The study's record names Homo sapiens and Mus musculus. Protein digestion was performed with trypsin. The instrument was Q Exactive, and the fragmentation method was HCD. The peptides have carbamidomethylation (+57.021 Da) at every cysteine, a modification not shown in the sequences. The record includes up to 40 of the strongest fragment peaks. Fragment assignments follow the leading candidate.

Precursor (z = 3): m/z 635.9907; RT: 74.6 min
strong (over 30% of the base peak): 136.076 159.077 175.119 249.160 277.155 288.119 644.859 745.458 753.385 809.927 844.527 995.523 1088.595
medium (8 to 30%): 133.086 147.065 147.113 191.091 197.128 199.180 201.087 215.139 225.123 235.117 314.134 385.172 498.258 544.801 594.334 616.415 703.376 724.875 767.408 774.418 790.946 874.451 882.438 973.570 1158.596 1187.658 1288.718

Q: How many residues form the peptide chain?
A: 17 residues in total.

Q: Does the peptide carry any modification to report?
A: Modifications to report: none.

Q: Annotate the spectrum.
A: 159.077 b2, 175.119 y1, 201.087 AE internal, 288.119 b3, 544.801 y9++, 594.334 y10++, 616.415 y5, 644.859 y11++, 724.875 y12++, 745.458 y6, 753.385 y13++, 809.927 y14++, 844.527 y7, 874.451 y15++, 973.570 y8, 1088.595 y9, 1187.658 y10, 1288.718 y11

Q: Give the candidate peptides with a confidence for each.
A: SAELGCTVDEVESLIKR - 99%